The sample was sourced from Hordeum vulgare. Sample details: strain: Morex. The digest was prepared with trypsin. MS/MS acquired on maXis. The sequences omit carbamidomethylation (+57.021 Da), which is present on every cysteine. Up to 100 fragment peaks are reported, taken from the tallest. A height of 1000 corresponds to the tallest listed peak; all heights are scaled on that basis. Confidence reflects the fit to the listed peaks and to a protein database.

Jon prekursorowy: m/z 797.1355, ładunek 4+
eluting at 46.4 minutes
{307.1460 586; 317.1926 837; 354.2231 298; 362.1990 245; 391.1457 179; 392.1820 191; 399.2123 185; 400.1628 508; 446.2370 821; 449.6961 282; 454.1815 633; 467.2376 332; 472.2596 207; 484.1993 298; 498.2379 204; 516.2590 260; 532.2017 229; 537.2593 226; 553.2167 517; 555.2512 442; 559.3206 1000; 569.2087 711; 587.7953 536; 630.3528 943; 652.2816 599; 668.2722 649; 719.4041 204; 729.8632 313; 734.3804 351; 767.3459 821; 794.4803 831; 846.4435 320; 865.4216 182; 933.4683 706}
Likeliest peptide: GVDEFSHCVHLVSWEKENVSSEALEAAR (0.60); alternatively another sequence or form (0.40)
Fragment ions: y3 317.19 | y4 446.24 | y9++ 467.24 | int(SHCV) 484.20 | int(FSHC) 532.20 | y5 559.32 | y6 630.35 | y8 846.44 | y9 933.47